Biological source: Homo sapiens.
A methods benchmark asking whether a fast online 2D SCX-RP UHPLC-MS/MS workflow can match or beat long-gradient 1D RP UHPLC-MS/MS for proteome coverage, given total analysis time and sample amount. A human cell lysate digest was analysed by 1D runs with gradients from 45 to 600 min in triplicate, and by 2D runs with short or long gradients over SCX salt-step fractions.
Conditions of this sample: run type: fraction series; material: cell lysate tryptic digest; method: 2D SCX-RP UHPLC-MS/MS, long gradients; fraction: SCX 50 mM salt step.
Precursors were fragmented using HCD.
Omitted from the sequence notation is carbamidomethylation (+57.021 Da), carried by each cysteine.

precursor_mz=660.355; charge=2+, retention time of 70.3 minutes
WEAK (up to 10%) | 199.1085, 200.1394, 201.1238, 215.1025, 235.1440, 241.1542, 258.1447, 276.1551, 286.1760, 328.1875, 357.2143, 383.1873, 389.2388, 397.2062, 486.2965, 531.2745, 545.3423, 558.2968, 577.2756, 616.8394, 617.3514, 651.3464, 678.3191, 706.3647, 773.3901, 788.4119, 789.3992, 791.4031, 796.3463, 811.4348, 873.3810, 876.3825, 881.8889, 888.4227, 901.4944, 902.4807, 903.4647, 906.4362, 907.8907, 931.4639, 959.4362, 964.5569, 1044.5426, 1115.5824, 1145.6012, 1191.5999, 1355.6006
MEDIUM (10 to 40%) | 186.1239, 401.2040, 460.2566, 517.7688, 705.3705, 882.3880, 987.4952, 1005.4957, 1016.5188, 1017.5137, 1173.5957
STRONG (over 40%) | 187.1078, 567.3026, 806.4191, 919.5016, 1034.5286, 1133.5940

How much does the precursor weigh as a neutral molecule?
The expression (m/z − 1.00728) × 2 evaluates to 1318.695 Da.

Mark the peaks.
276.1551 [y2], 389.2388 [y3], 545.3423 [y4], 705.3705 [y5], 806.4191 [y6], 919.5016 [y7], 460.2566 [y7 2+], 1034.5286 [y8], 517.7688 [y8 2+], 1133.5940 [y9], 567.3026 [y9 2+], 616.8394 [y10 2+], 187.1078 [b2], 286.1760 [b3], 401.2040 [b4], 931.4639 [b8], 1044.5426 [b9], 1173.5957 [b10], 258.1447 [y2-H2O], 788.4119 [y6-H2O], 789.3992 [y6-NH3], 901.4944 [y7-H2O], 902.4807 [y7-NH3], 1016.5188 [y8-H2O], 1115.5824 [y9-H2O], 558.2968 [y9-H2O 2+], 1145.6012 [a10], 651.3464 [p-H2O 2+], 215.1025 [internal-VD], 328.1875 [internal-VDL], 531.2745 [internal-LTCR], 1017.5137 [y8-H2O iso1]

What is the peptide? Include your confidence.
SVVDLTCRLEK, probability 99%

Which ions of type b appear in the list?
b2, b3, b4, b8, b9 and b10.

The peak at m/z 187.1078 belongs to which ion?
m/z 187.1078 is assigned as b2, that is, the first 2 residues (SV), charge 1+.

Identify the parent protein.
Glyceraldehyde-3-phosphate dehydrogenase (GAPDH, P04406), residues 241 to 251.